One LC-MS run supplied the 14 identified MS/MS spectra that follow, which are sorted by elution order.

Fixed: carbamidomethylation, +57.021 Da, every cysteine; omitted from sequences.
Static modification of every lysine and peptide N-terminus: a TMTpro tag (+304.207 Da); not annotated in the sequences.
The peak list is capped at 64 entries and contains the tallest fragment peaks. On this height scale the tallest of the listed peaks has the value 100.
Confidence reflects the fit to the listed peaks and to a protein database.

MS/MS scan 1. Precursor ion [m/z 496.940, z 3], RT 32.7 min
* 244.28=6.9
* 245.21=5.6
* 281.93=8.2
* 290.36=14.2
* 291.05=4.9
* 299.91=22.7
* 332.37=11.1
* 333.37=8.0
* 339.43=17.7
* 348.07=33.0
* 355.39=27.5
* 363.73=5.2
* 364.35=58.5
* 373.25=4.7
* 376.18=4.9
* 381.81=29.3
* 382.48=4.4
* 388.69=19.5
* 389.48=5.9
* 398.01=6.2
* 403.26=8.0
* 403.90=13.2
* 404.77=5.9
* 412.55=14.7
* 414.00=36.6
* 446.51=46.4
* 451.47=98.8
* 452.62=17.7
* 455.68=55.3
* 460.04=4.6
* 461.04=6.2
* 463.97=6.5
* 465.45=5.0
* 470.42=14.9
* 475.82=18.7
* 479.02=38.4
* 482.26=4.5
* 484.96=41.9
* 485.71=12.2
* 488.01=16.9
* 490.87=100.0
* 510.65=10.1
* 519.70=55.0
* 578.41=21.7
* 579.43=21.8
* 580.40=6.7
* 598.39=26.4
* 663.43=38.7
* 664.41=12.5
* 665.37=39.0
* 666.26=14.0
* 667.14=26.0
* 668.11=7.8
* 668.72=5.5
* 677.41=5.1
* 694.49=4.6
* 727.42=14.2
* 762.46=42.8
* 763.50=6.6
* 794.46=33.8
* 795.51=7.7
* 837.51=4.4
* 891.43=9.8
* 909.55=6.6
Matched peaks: 451.47 is y_1 +K, 579.43 is y_2 +Q, 290.36 is y_2(2+), 694.49 is y_3 +D, 412.55 is y_4(2+) +E, 578.41 is b_2 +CI, 665.37 is b_3 +S, 794.46 is b_4 +E, 909.55 is b_5 +D, 519.70 is b_6(2+) +Q, 677.41 is y_3-17, 403.26 is y_4-18(2+), 891.43 is b_5-18, 446.51 is b_5-18(2+), 455.68 is y_5(2+) or b_5(2+), 490.87 is precursor-18(3+), 452.62 is y_1 iso1, 580.40 is y_2 iso1, 666.26 is b_3 iso1, 795.51 is b_4 iso1
Candidate sequences:
#1 CISEDQK at M+1 (0.90)
Mods: only the fixed ones; Theoretical neutral mass: 1486.7947 Da; Matched intensity: 45%; Cleavages seen: 5 of 6

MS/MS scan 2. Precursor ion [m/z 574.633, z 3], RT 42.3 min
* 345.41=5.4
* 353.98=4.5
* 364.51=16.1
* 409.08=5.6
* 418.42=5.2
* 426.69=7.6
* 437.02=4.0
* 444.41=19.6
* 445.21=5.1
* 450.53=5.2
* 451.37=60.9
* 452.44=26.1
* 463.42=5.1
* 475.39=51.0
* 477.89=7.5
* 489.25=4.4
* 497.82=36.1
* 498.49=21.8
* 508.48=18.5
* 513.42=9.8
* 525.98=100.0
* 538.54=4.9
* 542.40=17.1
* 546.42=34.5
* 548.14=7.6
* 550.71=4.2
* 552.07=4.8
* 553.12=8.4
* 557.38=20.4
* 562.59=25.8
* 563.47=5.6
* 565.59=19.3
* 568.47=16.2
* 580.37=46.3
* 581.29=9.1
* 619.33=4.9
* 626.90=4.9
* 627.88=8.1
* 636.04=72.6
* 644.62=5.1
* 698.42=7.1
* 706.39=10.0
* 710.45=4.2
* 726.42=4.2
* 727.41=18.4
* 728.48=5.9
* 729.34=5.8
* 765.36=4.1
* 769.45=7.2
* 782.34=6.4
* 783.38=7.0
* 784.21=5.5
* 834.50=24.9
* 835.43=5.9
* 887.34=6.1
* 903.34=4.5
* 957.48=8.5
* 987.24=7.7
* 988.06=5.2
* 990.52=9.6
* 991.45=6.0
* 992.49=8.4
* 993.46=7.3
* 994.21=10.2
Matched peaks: 451.37 is y_1 +K, 580.37 is y_2 +E, 727.41 is y_3 +F, 364.51 is y_3(2+), 444.41 is y_4(2+) +C, 508.48 is y_5(2+) +Q, 619.33 is b_3 +ENA, 706.39 is b_4 +S, 834.50 is b_5 +Q, 497.82 is b_6(2+) +C, 636.04 is b_8(2+) +FE, 710.45 is y_3-17, 568.47 is precursor-18(3+), 581.29 is y_2 iso1, 728.48 is y_3 iso1, 835.43 is b_5 iso1
Candidate sequences:
#1 ENASQCFEK at M+1 (0.99)
Mods: only the fixed ones; Theoretical neutral mass: 1719.8747 Da; Matched intensity: 40%; Cleavages seen: 6 of 8

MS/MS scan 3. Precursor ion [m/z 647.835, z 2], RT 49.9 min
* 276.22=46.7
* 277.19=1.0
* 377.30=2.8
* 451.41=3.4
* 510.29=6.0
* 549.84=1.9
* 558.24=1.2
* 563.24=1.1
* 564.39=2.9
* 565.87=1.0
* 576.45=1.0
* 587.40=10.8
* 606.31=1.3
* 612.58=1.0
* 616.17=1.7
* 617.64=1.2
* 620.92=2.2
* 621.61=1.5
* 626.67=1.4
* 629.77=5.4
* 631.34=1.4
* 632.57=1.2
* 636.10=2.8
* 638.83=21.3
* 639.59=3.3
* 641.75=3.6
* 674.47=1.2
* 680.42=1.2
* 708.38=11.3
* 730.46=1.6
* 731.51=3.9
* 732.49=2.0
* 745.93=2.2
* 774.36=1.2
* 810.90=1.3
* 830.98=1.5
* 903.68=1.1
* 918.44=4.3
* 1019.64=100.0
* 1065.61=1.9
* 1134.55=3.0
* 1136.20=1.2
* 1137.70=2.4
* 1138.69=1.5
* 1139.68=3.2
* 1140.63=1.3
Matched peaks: 276.22 is y_2 +PC, 377.30 is y_3 +T, 587.40 is y_5 +PL, 708.38 is b_5, 918.44 is b_7 +PL, 1019.64 is b_8 +T, 638.83 is precursor-18(2+)
Candidate sequences:
#1 SASASPLTPC (0.98)
Mods: only the fixed ones; Theoretical neutral mass: 1293.6559 Da; Matched intensity: 71%; Cleavages seen: 3 of 9; Cleavage: one end was not made by the enzyme

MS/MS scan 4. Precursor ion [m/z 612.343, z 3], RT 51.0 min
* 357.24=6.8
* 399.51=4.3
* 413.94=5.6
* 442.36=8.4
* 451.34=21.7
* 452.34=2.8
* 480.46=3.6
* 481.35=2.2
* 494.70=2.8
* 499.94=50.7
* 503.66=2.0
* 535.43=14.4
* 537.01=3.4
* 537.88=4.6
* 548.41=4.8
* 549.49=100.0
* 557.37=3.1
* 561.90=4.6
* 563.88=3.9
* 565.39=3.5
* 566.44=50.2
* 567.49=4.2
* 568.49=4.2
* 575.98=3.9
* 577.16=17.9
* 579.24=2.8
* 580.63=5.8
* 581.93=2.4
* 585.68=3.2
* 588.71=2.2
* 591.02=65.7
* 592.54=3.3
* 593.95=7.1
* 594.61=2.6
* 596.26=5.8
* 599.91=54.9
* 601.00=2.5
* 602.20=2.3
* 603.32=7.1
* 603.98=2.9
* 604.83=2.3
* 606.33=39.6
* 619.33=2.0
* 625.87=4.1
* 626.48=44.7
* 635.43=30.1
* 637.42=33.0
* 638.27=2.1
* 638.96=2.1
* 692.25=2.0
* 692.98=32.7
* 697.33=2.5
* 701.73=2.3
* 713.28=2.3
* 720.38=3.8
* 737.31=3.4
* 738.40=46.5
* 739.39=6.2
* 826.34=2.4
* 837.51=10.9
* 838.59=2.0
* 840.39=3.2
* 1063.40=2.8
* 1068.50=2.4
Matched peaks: 451.34 is y_1 +K, 566.44 is y_2 +D, 637.42 is y_3 +A, 738.40 is y_4 +T, 837.51 is y_5 +V, 561.90 is y_8(2+) +LGN(+0.98), 499.94 is b_7(2+), 549.49 is b_8(2+) +V, 599.91 is b_9(2+) +T, 635.43 is b_10(2+) +A, 692.98 is b_11(2+) +D, 548.41 is y_2-18, 591.02 is b_9-18(2+), 626.48 is b_10-18(2+), 442.36 is b_1 or b_6(2+), 606.33 is precursor-18(3+), 452.34 is y_1 iso1, 567.49 is y_2 iso1, 638.27 is y_3 iso1, 739.39 is y_4 iso1, 838.59 is y_5 iso1
Candidate sequences:
#1 HVGDLGN(+0.98)VTADK (0.95)
Mods: deamidation on N7; Theoretical neutral mass: 1834.0082 Da; Matched intensity: 78%; Cleavages seen: 6 of 11

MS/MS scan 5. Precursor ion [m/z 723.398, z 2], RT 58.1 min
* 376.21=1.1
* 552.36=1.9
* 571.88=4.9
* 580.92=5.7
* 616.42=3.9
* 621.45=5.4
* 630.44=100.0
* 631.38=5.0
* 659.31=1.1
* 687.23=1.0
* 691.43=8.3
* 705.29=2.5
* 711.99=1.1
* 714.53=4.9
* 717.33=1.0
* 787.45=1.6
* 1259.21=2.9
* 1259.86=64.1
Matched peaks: 659.31 is y_7, 376.21 is b_1 +A, 787.45 is b_6, 1259.86 is b_11, 714.53 is precursor-18(2+)
Candidate sequences:
#1 ASGPGLNTTGVPA (0.90)
Mods: only the fixed ones; Theoretical neutral mass: 1444.7846 Da; Matched intensity: 34%; Cleavages seen: 3 of 12; Cleavage: one end was not made by the enzyme

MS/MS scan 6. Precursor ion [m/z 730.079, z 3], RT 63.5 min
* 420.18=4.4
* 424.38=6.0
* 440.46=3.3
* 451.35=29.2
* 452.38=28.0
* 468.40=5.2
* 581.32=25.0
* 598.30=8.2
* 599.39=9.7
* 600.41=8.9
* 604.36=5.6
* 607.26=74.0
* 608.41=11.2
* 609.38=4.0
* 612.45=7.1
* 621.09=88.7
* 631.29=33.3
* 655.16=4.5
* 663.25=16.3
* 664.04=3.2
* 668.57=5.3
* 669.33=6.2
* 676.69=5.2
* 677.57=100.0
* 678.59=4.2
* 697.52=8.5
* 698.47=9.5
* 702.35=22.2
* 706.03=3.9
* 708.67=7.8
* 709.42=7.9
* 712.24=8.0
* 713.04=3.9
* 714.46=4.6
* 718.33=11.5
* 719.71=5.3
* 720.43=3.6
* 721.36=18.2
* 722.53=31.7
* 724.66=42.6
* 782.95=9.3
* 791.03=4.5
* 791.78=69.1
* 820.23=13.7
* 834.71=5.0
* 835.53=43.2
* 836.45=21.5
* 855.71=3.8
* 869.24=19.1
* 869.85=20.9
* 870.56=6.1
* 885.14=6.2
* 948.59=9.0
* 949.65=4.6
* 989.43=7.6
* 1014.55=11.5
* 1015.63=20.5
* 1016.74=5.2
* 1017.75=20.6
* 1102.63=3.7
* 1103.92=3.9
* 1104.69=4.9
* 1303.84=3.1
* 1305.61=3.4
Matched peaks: 451.35 is y_1 +K, 607.26 is y_3 +GV, 722.53 is y_4 +D, 835.53 is y_5 +I, 948.59 is y_6 +I, 885.14 is y_13(2+), 420.18 is b_1 +N(+0.98), 604.36 is b_3 +AL, 989.43 is b_6 +QQE, 621.09 is b_8(2+) +NH, 677.57 is b_9(2+) +I, 791.78 is b_11(2+) +ID, 820.23 is b_12(2+) +G, 869.85 is b_13(2+) +V, 714.46 is b_4-18, 608.41 is y_3 iso1, 836.45 is y_5 iso1, 949.65 is y_6 iso1
Candidate sequences:
#1 N(+0.98)ALQQENHIIDGVK (0.98)
Mods: deamidation on N1; Theoretical neutral mass: 2187.2145 Da; Matched intensity: 54%; Cleavages seen: 9 of 13

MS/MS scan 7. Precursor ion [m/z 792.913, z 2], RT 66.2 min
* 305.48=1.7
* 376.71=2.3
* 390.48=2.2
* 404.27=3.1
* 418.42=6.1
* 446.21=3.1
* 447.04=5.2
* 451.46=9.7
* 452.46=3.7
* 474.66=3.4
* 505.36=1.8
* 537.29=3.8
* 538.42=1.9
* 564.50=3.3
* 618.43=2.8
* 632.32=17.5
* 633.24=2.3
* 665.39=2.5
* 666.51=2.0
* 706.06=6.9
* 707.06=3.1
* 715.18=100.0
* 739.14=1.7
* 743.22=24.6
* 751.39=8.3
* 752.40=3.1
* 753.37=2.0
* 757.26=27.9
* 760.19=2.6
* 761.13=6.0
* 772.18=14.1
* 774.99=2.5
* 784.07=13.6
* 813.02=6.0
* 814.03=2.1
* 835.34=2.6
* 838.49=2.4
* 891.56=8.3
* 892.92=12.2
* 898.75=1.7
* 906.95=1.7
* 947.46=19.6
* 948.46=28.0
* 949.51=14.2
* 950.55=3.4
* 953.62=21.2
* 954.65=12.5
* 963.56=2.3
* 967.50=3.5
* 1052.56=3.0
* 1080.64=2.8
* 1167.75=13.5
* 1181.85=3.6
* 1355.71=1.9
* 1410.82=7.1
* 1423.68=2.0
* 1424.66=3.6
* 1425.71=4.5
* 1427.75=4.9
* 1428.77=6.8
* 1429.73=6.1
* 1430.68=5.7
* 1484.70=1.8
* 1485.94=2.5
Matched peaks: 404.27 is y_3 +NDR, 632.32 is y_5 +VE, 967.50 is y_8 +GYD, 1080.64 is y_9 +L, 1167.75 is y_10 +S, 418.42 is b_1 +I, 505.36 is b_2 +S, 618.43 is b_3 +L, 838.49 is b_5 +GY, 953.62 is b_6 +D, 1052.56 is b_7 +V, 1181.85 is b_8 +E, 1410.82 is b_10 +ND, 390.48 is a_1, 784.07 is precursor-18(2+), 633.24 is y_5 iso1, 954.65 is b_6 iso1
Candidate sequences:
#1 ISLGYDVENDR (0.99)
Mods: only the fixed ones; Theoretical neutral mass: 1583.8116 Da; Matched intensity: 23%; Cleavages seen: 8 of 10; Cleavage: one end was not made by the enzyme

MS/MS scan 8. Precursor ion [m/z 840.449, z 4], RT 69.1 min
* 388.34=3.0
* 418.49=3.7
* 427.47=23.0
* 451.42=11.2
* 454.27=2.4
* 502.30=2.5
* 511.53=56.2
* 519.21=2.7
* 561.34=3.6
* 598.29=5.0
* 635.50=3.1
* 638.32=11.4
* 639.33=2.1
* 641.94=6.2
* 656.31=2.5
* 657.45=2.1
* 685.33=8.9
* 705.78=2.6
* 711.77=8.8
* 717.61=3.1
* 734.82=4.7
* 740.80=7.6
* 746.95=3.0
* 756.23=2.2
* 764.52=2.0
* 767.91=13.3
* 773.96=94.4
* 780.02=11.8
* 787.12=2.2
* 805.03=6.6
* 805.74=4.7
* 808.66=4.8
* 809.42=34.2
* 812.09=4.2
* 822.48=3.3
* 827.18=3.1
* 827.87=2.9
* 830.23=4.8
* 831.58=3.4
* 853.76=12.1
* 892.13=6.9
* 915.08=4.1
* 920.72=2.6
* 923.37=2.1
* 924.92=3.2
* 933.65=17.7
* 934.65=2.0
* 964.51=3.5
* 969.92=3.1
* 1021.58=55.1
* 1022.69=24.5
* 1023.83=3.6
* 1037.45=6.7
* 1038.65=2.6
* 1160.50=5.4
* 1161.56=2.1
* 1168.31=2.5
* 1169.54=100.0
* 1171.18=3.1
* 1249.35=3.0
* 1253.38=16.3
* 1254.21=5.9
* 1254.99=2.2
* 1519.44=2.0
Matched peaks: 451.42 is y_1 +K, 598.29 is y_2 +F, 685.33 is y_3 +S, 853.76 is y_5 +PA, 427.47 is y_5(2+), 1021.58 is y_7 +PA, 511.53 is y_7(2+), 746.95 is y_12(2+), 635.50 is b_3 +CVA, 923.37 is b_5 +CQ, 1037.45 is b_6 +N, 933.65 is b_11(2+), 1169.54 is b_16(2+), 1253.38 is b_18(2+) +PA, 1022.69 is y_7 iso1
Candidate sequences:
#1 CVACQNPDKPSPSTSVPAPASFK at M+1 (0.99)
Mods: only the fixed ones; Theoretical neutral mass: 3356.7679 Da; Matched intensity: 51%; Cleavages seen: 9 of 22

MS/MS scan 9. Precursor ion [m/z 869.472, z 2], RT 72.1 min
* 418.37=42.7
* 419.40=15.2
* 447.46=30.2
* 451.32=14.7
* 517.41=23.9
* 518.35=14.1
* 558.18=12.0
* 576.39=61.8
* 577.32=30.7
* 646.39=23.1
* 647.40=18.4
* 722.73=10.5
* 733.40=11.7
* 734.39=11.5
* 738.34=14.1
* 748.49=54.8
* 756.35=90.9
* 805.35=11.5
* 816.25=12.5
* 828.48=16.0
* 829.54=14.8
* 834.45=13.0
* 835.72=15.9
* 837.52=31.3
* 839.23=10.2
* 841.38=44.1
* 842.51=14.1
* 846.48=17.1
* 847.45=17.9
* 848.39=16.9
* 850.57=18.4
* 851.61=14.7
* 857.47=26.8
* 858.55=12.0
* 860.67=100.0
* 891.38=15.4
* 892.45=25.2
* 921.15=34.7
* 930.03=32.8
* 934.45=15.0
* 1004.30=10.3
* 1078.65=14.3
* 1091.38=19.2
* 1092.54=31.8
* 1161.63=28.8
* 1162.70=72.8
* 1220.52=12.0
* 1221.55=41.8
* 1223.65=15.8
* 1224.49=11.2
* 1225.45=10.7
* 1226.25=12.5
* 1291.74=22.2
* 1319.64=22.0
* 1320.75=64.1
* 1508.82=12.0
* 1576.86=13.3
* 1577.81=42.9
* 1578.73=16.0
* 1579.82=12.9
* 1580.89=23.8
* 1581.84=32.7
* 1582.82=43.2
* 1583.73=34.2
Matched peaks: 447.46 is y_4, 576.39 is y_5 +E, 891.38 is y_8 +SLD, 1091.38 is y_10 +SI, 1220.52 is y_11 +E, 1319.64 is y_12 +V, 418.37 is b_1 +L, 517.41 is b_2 +V, 646.39 is b_3 +E, 733.40 is b_4 +S, 846.48 is b_5 +I, 1161.63 is b_8 +SLD, 828.48 is b_5-18, 419.40 is b_1 iso1, 577.32 is y_5 iso1
Candidate sequences:
#1 LVESISLDENGTR at M+1 (0.99)
Mods: only the fixed ones; Theoretical neutral mass: 1735.9277 Da; Matched intensity: 23%; Cleavages seen: 7 of 12

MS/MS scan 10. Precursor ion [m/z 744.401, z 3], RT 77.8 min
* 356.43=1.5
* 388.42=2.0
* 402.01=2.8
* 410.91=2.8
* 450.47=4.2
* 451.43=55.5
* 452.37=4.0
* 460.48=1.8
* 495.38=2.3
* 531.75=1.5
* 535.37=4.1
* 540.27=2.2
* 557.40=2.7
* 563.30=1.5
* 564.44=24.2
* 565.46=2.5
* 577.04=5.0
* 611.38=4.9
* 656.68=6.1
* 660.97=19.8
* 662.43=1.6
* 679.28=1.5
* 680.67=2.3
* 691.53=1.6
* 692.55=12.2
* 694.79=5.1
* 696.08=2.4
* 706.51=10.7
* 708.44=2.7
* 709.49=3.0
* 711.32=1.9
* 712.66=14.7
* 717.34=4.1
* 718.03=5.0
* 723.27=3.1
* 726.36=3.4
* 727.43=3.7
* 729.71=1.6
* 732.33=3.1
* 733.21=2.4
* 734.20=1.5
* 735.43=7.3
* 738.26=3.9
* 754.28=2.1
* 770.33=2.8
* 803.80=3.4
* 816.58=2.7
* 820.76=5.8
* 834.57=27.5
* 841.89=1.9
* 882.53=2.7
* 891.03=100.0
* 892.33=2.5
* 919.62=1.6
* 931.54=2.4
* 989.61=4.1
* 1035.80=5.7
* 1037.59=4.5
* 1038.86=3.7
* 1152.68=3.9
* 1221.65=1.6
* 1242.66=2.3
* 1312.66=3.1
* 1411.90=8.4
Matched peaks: 451.43 is y_1 +K, 564.44 is y_2 +L, 692.55 is y_3 +Q, 820.76 is y_4 +Q, 410.91 is y_4(2+), 535.37 is b_2 +TE, 989.61 is b_6, 495.38 is b_6(2+), 1152.68 is b_7 +Y, 577.04 is b_7(2+), 1312.66 is b_8 +C, 1411.90 is b_9 +V, 706.51 is b_9(2+), 834.57 is b_11(2+) +QQ, 891.03 is b_12(2+) +L, 727.43 is b_4-18, 452.37 is y_1 iso1, 565.46 is y_2 iso1
Candidate sequences:
#1 TEPIDEYCVQQLK (0.99)
Mods: only the fixed ones; Theoretical neutral mass: 2230.1801 Da; Matched intensity: 63%; Cleavages seen: 8 of 12; Cleavage: one end was not made by the enzyme

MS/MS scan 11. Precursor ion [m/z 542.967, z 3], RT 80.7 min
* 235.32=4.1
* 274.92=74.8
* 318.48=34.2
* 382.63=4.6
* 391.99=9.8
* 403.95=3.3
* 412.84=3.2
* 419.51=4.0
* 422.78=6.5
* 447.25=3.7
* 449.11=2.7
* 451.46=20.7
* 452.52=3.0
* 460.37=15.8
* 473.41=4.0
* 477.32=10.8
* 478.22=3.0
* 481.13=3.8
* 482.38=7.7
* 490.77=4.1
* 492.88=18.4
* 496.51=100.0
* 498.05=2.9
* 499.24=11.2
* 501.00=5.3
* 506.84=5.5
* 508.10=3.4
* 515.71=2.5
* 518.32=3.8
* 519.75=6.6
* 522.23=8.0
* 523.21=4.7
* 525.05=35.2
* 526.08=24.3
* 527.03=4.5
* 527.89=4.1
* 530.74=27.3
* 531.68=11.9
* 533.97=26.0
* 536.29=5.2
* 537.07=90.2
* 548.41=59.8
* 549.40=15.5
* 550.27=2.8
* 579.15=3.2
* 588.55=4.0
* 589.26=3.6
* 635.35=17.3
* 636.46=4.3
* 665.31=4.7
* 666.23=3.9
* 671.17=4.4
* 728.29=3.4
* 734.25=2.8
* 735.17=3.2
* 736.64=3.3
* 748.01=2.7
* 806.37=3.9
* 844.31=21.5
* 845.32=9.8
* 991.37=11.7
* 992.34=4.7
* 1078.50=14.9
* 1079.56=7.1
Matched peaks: 451.46 is y_1 +K, 548.41 is y_2 +P, 274.92 is y_2(2+), 635.35 is y_3 +S, 318.48 is y_3(2+), 391.99 is y_4(2+) +F, 525.05 is b_2 +GY, 844.31 is b_5 +DGF, 422.78 is b_5(2+), 991.37 is b_6 +F, 496.51 is b_6(2+), 1078.50 is b_7 +S, 530.74 is b_7-18(2+), 452.52 is y_1 iso1, 549.40 is y_2 iso1, 636.46 is y_3 iso1, 845.32 is b_5 iso1, 992.34 is b_6 iso1, 1079.56 is b_7 iso1
Candidate sequences:
#1 GYDGFFSPK at M+1 (0.98)
Mods: only the fixed ones; Theoretical neutral mass: 1624.8746 Da; Matched intensity: 57%; Cleavages seen: 5 of 8

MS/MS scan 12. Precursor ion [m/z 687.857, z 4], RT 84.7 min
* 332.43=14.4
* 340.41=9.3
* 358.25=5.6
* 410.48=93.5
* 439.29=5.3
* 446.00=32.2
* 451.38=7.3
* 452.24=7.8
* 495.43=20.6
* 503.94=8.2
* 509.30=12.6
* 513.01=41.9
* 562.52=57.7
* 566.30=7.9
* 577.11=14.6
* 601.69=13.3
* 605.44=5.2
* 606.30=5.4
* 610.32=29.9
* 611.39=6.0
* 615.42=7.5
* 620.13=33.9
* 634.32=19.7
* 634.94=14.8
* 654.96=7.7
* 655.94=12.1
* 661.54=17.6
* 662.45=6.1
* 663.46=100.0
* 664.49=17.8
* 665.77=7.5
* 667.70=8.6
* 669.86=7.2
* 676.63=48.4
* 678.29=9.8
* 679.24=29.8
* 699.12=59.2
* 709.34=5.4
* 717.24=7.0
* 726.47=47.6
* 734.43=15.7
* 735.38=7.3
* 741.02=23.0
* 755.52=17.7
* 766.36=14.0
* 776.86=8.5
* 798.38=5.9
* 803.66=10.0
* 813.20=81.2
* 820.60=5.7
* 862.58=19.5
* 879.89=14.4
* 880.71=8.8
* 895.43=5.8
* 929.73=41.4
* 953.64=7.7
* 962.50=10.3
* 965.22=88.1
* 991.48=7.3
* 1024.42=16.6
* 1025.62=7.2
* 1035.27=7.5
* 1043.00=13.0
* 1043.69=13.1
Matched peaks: 451.38 is y_1 +K, 663.46 is y_3 +PD, 332.43 is y_3(2+), 410.48 is y_4(2+) +R, 446.00 is y_5(2+) +A, 495.43 is y_6(2+) +V, 634.32 is y_8(2+) +DY, 699.12 is y_9(2+) +E, 755.52 is y_10(2+) +L, 813.20 is y_11(2+) +D, 862.58 is y_12(2+) +V, 991.48 is y_14(2+) +EE, 1035.27 is y_15(2+) +S, 452.24 is b_1 +M(+15.99), 679.24 is b_3 +NL, 766.36 is b_4 +S, 895.43 is b_5 +E, 1024.42 is b_6 +E, 676.63 is b_9(2+) +VDL, 741.02 is b_10(2+) +E, 798.38 is b_11(2+) +D, 879.89 is b_12(2+) +Y, 929.73 is b_13(2+) +V, 965.22 is b_14(2+) +A, 1043.00 is b_15(2+) +R, 664.49 is y_3 iso1
Candidate sequences:
#1 M(+15.99)NLSEEVDLEDYVARPDK at M+1 (0.99)
Mods: oxidation on M1; Theoretical neutral mass: 2746.3981 Da; Matched intensity: 61%; Cleavages seen: 15 of 17

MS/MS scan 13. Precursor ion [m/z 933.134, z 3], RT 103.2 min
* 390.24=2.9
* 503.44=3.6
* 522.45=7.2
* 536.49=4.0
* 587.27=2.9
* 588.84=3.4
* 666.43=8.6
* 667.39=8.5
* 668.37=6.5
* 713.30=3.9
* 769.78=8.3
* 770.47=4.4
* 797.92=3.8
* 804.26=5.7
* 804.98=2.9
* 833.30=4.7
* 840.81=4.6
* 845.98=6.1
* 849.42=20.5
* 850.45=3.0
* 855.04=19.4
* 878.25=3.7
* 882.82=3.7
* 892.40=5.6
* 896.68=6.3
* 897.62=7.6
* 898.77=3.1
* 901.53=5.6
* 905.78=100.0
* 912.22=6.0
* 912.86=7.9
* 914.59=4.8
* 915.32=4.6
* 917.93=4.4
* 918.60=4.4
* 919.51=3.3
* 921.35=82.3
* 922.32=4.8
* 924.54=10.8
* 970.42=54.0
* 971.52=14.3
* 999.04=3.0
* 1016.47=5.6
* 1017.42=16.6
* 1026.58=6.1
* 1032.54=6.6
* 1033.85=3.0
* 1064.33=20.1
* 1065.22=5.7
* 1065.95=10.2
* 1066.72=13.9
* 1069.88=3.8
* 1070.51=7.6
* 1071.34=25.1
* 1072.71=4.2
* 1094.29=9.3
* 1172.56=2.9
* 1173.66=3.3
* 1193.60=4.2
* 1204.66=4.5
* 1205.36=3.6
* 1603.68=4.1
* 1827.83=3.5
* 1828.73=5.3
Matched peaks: 713.30 is y_7, 970.42 is y_9 +PC, 1071.34 is y_10 +T, 1172.56 is y_11 +T, 1094.29 is b_7, 1193.60 is b_8 +V, 769.78 is b_11(2+) +EES, 1827.83 is b_14 +STT, 1204.66 is b_19(2+), 804.26 is b_12-18(2+), 855.04 is b_13-18(2+), 905.78 is b_14-18(2+), 1033.85 is b_16-18(2+), 971.52 is y_9 iso1
Candidate sequences:
#1 IEESPFSVEESSTTPCPLLTGGR (0.90)
Mods: only the fixed ones; Theoretical neutral mass: 2796.3812 Da; Matched intensity: 40%; Cleavages seen: 8 of 22

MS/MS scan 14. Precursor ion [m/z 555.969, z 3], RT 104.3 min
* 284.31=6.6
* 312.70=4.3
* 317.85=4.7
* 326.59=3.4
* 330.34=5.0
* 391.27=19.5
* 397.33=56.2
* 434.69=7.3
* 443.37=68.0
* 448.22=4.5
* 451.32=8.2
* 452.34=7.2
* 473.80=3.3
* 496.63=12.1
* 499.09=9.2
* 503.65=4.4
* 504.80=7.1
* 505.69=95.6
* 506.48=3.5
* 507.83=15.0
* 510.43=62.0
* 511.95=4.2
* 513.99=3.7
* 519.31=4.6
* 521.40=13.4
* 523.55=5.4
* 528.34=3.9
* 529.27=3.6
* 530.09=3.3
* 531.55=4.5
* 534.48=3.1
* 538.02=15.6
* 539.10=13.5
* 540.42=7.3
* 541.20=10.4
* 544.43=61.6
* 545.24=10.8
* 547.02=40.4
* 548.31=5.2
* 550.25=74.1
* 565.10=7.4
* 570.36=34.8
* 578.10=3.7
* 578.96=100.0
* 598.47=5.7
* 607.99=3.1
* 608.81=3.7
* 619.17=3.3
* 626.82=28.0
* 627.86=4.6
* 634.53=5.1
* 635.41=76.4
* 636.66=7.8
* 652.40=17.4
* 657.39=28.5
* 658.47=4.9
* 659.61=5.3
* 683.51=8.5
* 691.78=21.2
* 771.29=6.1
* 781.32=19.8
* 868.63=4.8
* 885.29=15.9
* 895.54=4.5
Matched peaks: 397.33 is y_3 +LQH, 510.43 is y_4 +L, 657.39 is y_5 +F, 771.29 is y_6 +N, 885.29 is y_7 +N, 443.37 is y_7(2+), 507.83 is y_8(2+) +E, 607.99 is y_10(2+) +SL, 652.40 is b_3 +FSL, 781.32 is b_4 +E, 391.27 is b_4(2+), 895.54 is b_5 +N, 505.69 is b_6(2+) +N, 578.96 is b_7(2+) +F, 635.41 is b_8(2+) +L, 691.78 is b_9(2+) +L, 521.40 is b_2-18, 550.25 is precursor-18(3+), 658.47 is y_5 iso1
Candidate sequences:
#1 FSLENNFLLQH (0.99)
Mods: only the fixed ones; Theoretical neutral mass: 1664.8847 Da; Matched intensity: 63%; Cleavages seen: 8 of 10; Cleavage: one end was not made by the enzyme

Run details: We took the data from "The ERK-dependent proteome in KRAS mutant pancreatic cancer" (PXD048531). Organism(s): Homo sapiens. Urea lysis, reduction/alkylation, LysC/trypsin digestion, TMTpro 16-plex labelling, high-pH RP fractionation (24 proteome fractions; Fe-NTA then TiO2 phosphoenrichment), nanoLC C18 120 min on Orbitrap Fusion Lumos, SPS-MS3 for proteome, HCD MS2 for phosphoproteome. Recorded for this sample: material: cultured cells; health: pancreatic ductal adenocarcinoma (KRAS mutant); extract: total peptides (global proteome); multiplexed conditions: SCH772984 1 uM vs vehicle (DMSO), 1 h and 24 h; fraction: 15. Enzymatic digestion was performed using trypsin. Which instrument and fragmentation? Orbitrap Fusion Lumos and CID. The fragment scans are low resolution (about ±0.5 m/z).